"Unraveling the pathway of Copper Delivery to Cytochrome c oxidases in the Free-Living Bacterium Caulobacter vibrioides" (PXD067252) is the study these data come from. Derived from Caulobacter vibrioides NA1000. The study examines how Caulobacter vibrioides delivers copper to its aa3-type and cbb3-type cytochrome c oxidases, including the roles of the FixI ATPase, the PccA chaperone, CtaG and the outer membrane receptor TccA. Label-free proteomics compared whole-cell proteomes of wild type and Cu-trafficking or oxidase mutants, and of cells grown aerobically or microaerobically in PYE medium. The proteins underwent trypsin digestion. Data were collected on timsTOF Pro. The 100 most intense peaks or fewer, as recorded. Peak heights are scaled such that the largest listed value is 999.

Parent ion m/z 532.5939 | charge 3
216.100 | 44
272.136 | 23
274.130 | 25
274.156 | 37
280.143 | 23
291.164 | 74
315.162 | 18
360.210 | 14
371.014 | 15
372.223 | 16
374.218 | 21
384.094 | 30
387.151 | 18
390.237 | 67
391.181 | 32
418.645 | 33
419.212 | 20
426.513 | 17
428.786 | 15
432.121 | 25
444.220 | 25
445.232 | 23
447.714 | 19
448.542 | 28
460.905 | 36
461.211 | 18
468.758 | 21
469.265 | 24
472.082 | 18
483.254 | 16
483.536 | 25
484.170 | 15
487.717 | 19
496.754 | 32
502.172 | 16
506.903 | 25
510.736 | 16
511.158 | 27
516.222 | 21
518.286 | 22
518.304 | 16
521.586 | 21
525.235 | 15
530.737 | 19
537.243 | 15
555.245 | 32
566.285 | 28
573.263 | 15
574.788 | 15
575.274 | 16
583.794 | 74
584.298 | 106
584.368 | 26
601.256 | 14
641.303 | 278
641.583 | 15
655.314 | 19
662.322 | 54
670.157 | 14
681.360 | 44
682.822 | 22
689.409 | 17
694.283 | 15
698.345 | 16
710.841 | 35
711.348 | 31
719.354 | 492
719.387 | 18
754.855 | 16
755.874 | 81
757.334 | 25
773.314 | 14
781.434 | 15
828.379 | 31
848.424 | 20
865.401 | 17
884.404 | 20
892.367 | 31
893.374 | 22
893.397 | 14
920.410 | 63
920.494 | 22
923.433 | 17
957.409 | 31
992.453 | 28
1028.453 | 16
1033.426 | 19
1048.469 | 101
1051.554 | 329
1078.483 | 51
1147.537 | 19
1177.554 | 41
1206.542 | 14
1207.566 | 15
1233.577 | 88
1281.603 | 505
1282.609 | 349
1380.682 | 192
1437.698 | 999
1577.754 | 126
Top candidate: SAGVDDDRVYQVSGK
Confidence in the match: 0.99
Elemental formula: C66H106N20O26 | Explained intensity: 66% | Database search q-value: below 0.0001 | Source protein: Chemotaxis motB protein (CCNA_01644, A0A0H3C8L1) | Taxon: Caulobacter vibrioides | Neutral mass: 1594.760 Da | Order not fixed by the main ion series: S1-A2, R8-V9, S13-K15
Peaks accounted for: 216.100 b3 | 272.136 internal-DR | 291.164 y3 | 315.162 b4 | 372.223 y4-H2O | 387.151 internal-GVDD | 390.237 y4 | 468.758 y8++ | 518.286 y5 | 530.737 b10-H2O++ | 574.788 y10-H2O++ | 575.274 y10-NH3++ | 583.794 y10++ | 584.298 y10++ iso1 | 641.303 y11++ | 681.360 y6 | 710.841 y13-NH3++ | 711.348 y13-NH3++ iso1 | 719.354 y13++ | 1051.554 y9 | 1078.483 b10 | 1206.542 b11 | 1281.603 y11 | 1282.609 y11 iso1 | 1380.682 y12 | 1437.698 y13